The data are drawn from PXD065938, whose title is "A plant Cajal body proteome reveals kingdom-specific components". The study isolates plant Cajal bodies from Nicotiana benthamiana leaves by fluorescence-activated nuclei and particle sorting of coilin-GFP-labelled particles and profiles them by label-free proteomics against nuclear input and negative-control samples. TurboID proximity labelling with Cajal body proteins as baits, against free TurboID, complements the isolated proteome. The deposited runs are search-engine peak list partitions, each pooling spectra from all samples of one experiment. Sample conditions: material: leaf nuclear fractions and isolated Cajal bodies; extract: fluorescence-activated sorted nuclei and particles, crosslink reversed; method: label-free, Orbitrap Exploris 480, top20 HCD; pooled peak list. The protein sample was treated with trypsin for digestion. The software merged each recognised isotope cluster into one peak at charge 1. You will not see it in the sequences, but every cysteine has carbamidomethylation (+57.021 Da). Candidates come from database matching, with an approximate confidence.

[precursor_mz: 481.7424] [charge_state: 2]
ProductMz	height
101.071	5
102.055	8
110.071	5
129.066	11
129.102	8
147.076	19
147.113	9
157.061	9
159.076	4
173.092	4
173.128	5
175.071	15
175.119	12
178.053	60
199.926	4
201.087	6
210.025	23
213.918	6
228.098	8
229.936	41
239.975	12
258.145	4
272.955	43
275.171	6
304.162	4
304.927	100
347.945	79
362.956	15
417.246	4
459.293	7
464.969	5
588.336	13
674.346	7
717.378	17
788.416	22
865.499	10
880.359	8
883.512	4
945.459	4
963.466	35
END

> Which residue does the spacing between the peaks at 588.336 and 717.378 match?
Observed 129.042, residue mass 129.043, matched to glutamine (Q) with deamidation.

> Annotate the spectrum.
y1 +K at 147.113, y2 +Q at 275.171, y4 +AI at 459.293, y5 +E at 588.336, y6 +Q[Deamidated] at 717.378, y7 +A at 788.416, b2 +SS at 175.071, y1-H2O at 129.102, y2-NH3 at 258.145, b2-H2O at 157.061, b3-H2O at 228.098, a2 at 147.076, imm(Q) at 101.071, imm(E) at 102.055

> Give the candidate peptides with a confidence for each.
1. SSAQ[Deamidated]EAIQK | almost certain

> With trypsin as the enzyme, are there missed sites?
Missed cleavages: none.

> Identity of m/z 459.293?
Identity of m/z 459.293: y4 - the last 4 residues (AIQK), charge 1+.

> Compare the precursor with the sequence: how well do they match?
Theory gives m/z 481.7431; the error is then -1.4 ppm.